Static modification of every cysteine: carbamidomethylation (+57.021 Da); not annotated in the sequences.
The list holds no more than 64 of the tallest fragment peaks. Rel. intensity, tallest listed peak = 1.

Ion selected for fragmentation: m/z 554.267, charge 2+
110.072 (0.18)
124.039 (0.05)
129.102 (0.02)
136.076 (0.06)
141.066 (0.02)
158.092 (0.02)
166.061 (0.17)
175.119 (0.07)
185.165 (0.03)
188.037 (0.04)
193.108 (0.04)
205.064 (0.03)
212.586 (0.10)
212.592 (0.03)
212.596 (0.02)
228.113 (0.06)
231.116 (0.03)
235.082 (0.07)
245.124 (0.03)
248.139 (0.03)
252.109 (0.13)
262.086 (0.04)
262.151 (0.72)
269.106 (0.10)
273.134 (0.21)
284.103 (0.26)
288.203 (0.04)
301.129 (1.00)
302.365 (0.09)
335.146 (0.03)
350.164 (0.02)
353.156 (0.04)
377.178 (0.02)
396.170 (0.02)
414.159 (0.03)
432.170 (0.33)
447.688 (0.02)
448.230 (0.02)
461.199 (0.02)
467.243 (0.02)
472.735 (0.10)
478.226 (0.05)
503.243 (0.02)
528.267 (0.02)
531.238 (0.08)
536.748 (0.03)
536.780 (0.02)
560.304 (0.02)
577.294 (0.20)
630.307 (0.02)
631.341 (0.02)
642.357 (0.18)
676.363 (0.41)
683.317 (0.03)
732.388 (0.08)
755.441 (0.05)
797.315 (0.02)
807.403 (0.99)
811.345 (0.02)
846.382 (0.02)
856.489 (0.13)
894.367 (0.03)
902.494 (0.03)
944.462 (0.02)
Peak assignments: y1 175.119 | y2 262.151 | y3 377.178 | y4 478.226 | y5 577.294 | y6 676.363 | y7 807.403 | y8 944.462 | y8^2 472.735 | b2 301.129 | b3 432.170 | b4 531.238 | b5 630.307 | b7 846.382 | y1-17 158.092 | y2-17 245.124 | y4-17 461.199 | b3-18 414.159 | a2 273.134 | a4 503.243 | internal MV 231.116 | internal HM 269.106 | internal HMVV 467.243 | imm(H) 110.072 | imm(Y) 136.076
ID: YHMVVTDSR
Probability: 0.99
Mods: none
Calculated monoisotopic mass: 1106.5179 Da
Share of listed intensity explained: 70%
Bond coverage: 8 of 8
Organism: Legionella pneumophila
Precursor neutral mass: 1106.519 Da
Peptide ends: one end was not made by the enzyme

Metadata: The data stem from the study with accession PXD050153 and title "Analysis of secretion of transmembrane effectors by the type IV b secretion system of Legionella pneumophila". Source organism: Legionella pneumophila. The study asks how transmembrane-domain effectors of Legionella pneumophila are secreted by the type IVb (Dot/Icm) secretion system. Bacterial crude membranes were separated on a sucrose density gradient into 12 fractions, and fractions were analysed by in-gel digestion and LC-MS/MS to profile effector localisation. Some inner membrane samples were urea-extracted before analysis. Sucrose gradient membrane fractionation into 12 fractions, optional 8 M urea extraction, SDS-PAGE, in-gel trypsin/chymotrypsin digestion; Easy-nLC 1200 reversed phase 57 or 87 min gradient, Q Exactive HF data-dependent HCD. Protein digestion was performed with trypsin. Fragmentation mode: HCD.